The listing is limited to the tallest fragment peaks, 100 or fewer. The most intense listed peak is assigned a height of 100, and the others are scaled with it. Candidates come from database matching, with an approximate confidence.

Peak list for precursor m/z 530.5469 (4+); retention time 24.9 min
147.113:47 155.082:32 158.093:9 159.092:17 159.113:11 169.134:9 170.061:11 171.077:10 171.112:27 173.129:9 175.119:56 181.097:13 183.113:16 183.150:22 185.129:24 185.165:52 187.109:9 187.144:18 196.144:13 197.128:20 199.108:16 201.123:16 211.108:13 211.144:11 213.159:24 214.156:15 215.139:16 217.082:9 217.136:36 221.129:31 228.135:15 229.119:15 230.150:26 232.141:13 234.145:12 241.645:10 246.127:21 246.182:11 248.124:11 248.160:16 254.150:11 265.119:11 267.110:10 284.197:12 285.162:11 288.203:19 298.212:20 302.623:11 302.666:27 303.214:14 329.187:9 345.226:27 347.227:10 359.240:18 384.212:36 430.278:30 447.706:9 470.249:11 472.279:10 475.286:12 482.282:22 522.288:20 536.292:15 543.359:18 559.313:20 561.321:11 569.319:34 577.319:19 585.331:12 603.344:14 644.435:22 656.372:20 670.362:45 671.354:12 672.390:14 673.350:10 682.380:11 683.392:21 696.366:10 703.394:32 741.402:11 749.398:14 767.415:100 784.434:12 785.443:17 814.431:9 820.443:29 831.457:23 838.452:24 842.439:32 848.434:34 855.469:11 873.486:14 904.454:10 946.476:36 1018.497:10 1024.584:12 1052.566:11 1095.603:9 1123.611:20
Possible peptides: {"TKTDNIRIEPIAPTSHLGR": 0.99}
Modified residues: none
Molecular formula: C91H155N29O29
Precursor error: +1.9 ppm
Explained intensity: 25%
Backbone bonds with an ion: 11 of 18
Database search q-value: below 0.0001
Protein match: Iron dependent peroxidase (EmuJ_001133900, A0A068YJZ2)
Organism: Echinococcus multilocularis
Measured neutral mass: 2118.158 Da
Annotation: y7 = 767.415 | y1 = 175.119 | y6 = 670.362 | y7 2+ = 384.212 | y5 = 569.319 | y8-H2O = 820.443 | y3 = 345.226 | b2 = 230.150 | y8 = 838.452 | y4 = 482.282 | b9 2+ = 536.292 | y7-H2O = 749.398 | y2 = 232.141 | y5 2+ = 285.162 | y4 2+ = 241.645 | b6 = 673.350 | y1-NH3 = 158.093

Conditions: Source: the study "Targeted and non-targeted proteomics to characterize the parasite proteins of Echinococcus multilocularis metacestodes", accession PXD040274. Species of origin: Echinococcus multilocularis. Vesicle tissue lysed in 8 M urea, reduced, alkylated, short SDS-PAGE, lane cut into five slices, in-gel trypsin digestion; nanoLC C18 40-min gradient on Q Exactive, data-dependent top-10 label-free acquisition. Sample details: material: metacestode vesicle tissue; method: nanoLC C18, Q Exactive, data-dependent label-free. Proteolytic enzyme: trypsin. The data were collected using HCD fragmentation.